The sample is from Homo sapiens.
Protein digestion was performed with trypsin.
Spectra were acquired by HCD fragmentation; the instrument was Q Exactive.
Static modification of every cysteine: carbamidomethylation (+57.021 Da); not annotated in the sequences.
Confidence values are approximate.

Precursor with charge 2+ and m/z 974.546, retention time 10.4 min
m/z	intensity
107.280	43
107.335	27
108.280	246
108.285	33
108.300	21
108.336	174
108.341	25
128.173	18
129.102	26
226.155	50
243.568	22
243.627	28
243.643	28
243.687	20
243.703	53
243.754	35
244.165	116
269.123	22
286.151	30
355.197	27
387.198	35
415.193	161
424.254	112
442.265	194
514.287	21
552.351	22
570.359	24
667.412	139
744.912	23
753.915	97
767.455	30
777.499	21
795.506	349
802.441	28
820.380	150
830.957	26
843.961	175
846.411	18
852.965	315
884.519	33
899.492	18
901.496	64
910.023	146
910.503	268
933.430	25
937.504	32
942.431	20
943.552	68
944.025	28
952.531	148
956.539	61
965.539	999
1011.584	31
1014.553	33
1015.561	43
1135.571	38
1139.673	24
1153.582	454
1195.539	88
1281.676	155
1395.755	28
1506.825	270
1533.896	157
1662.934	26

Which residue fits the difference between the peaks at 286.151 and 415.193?
The separation is 129.042, consistent with glutamate (E) at residue mass 129.043.

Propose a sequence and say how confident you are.
EREPPSIKTDKPKPTPK
Estimated confidence: 0.99
Not ruled out: n/a

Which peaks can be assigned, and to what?
965.539: p-H2O++; 1153.582: b10; 795.506: y7; 852.965: b15++; 1506.825: b13; 442.265: y4; 843.961: b15-H2O++; 415.193: b3; 1533.896: y14; 1281.676: b11; 910.023: y16++; 667.412: y6; 244.165: y2; 424.254: y4-H2O; 753.915: b13++; 901.496: b16++; 226.155: y2-H2O; 1135.571: b10-H2O; 387.198: a3; 937.504: b8; 1011.584: y9; 286.151: b2; 767.455: y14++; 802.441: b14++; 1662.934: y15; 129.102: y1-H2O; 570.359: y5; 1139.673: y10; 744.912: b13-H2O++; 269.123: b2-NH3; 552.351: y5-H2O; 777.499: y7-H2O

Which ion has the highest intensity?
The ion at m/z 965.539 is p-H2O++, corresponding to the whole peptide after loss of water.